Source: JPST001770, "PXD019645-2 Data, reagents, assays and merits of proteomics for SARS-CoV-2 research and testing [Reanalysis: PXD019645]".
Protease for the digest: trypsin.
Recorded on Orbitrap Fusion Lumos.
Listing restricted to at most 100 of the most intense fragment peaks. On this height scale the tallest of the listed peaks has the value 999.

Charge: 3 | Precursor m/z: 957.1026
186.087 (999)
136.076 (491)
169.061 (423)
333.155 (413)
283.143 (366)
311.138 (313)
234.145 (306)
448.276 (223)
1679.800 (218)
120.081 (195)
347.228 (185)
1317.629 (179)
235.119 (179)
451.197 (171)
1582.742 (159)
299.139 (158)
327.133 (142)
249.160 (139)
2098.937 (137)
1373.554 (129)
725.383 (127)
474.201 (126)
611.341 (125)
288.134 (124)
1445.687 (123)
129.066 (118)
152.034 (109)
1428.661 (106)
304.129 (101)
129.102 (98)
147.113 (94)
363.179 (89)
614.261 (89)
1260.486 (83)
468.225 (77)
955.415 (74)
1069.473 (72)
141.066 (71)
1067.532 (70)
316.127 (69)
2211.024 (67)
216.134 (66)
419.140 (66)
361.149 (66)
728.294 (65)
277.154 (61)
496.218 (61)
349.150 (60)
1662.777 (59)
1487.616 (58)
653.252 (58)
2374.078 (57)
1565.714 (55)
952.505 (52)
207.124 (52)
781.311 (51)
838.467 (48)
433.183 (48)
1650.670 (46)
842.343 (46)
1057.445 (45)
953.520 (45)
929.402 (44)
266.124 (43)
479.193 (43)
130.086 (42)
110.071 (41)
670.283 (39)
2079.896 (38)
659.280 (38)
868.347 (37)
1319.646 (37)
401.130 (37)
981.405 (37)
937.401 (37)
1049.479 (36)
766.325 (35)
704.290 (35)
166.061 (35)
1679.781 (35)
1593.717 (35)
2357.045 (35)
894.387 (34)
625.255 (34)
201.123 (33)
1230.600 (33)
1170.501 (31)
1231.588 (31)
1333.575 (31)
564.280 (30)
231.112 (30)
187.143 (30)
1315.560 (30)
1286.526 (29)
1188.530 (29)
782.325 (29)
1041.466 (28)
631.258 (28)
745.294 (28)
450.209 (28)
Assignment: GQFYYISDDTPHQSYDNLNYTLSK (0.99)
Modifications: none; Elemental formula: C129H181N31O44; Monoisotopic mass: 2868.2879 Da; Precursor mass error: -0.7 ppm; Bonds covered: 19 of 23; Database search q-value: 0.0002; Observed mass: 2868.286 Da
Peaks accounted for: 147.11 is y1+, 234.15 is y2+, 347.23 is y3+, 448.28 is y4+, 611.34 is y5+, 725.38 is y6+, 838.47 is y7+, 952.51 is y8+, 1067.53 is y9+, 1230.60 is y10+, 1317.63 is y11+, 1445.69 is y12+, 1582.74 is y13+, 1679.80 is y14+, 1049.48 is y18++, 2211.02 is y19+, 2374.08 is y20+, 186.09 is b2+, 333.16 is b3+, 496.22 is b4+, 659.28 is b5+, 129.10 is y1-H2O+, 130.09 is y1-NH3+, 216.13 is y2-H2O+, 1428.66 is y12-NH3+, 1565.71 is y13-NH3+, 1662.78 is y14-NH3+, 2357.05 is y20-NH3+, 169.06 is b2-NH3+, 316.13 is b3-NH3+, 479.19 is b4-NH3+, 704.29 is b12-NH3++, 468.23 is a4+, 201.12 is internal-IS, 207.12 is internal-PH-CO, 235.12 is internal-PH, 249.16 is internal-YI-CO, 266.12 is internal-HQ, 277.15 is internal-YI, 283.14 is internal-FY-CO, 299.14 is internal-YY-CO, 311.14 is internal-FY, 327.13 is internal-YY, 363.18 is internal-PHQ, 419.14 is internal-SDDT, 450.21 is internal-PHQS, 474.20 is internal-FYY, 728.29 is internal-PHQSYD, 110.07 is imm(H), 120.08 is imm(F), 136.08 is imm(Y)